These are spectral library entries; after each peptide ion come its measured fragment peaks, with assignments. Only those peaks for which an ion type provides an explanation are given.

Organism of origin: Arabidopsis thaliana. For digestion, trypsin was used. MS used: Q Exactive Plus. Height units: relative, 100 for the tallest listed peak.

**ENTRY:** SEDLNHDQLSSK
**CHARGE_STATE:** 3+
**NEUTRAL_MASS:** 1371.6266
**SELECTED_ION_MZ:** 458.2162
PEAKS
102.055: 22.33 [E immonium]
110.072: 42.72 [H immonium]
129.102: 100.00 [y1-H2O]
130.086: 36.28 [y1-NH3]
147.113: 50.73 [y1]
189.087: 86.04 [a2]
199.072: 4.79 [b2-H2O]
201.124: 26.88 [int LS]
216.134: 7.60 [y2-H2O]
217.082: 31.23 [b2]
229.118: 9.25 [int DL]
234.145: 19.73 [y2]
321.178: 24.16 [y3]
332.108: 4.61 [b3]
407.707: 9.12 [y7++]
434.260: 4.97 [y4]
456.213: 6.53 [y8-NH3++]
464.727: 16.52 [y8++]
521.271: 7.53 [y9++]
562.325: 8.06 [y5]
570.271: 12.01 [y10-NH3++]
578.783: 38.23 [y10++]
677.344: 15.48 [y6]
814.400: 12.98 [y7]
928.437: 7.31 [y8]
Match probability: 99%

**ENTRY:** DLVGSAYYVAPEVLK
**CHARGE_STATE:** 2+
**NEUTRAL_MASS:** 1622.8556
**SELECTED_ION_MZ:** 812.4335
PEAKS
129.102: 28.42 [y1-H2O]
136.075: 63.23 [Y immonium]
141.102: 11.64 [int AP-CO]
147.112: 22.34 [y1]
169.097: 12.87 [int AP]
171.113: 7.95 [int VA]
201.123: 74.51 [a2]
229.118: 100.00 [b2]
298.140: 13.70 [int APE]
326.171: 19.59 [int PEV]
328.188: 16.77 [b3]
359.263: 12.44 [y3]
585.361: 69.14 [y5]
656.398: 49.63 [y6]
755.466: 34.16 [y7]
918.532: 40.14 [y8]
1081.586: 51.81 [y9]
1152.628: 13.16 [y10]
1239.669: 15.81 [y11]
1296.676: 46.83 [y12]
Match probability: 98%